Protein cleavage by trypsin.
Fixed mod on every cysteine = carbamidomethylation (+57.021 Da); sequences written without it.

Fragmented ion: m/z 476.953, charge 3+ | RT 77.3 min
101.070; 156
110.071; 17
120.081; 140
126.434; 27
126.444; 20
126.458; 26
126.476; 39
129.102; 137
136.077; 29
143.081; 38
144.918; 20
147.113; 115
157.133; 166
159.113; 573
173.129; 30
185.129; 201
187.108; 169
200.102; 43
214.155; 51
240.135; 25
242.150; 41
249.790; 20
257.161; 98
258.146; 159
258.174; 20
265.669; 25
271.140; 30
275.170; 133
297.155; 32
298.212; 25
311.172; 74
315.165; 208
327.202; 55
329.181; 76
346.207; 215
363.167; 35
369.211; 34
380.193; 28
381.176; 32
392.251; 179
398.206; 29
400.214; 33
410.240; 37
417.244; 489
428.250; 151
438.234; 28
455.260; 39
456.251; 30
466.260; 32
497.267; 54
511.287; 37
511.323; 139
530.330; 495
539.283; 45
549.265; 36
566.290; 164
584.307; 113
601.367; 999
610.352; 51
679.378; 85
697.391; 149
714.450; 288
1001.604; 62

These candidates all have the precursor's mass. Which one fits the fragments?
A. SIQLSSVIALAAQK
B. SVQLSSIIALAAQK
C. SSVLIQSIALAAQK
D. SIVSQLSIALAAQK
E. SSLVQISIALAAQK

B = SVQLSSIIALAAQK. Counting the matched b and y ions gives 9 for A, 12 for B, 8 for C, 8 for D and 8 for E.

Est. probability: 0.99
Peaks accounted for:
mz,ion
601.367,y6
159.113,a2
530.330,y5
417.244,y4
714.450,y7
346.207,y3
315.165,b3
185.129,IA internal
187.108,b2
157.133,IA-CO internal
258.146,y2-NH3
101.070,Q immonium
428.250,b4
697.391,b7-H2O
129.102,y1-H2O
275.170,y2
147.113,y1
584.307,b6-H2O
257.161,y2-H2O
329.181,y3-NH3
1001.604,y10
327.202,ALAA internal
497.267,b5-H2O
214.155,QL-CO internal
200.102,AQ internal
242.150,QL internal
143.081,AA internal
410.240,b4-H2O
297.155,b3-H2O
271.140,AAQ internal
265.669,y5^2
298.212,IIA internal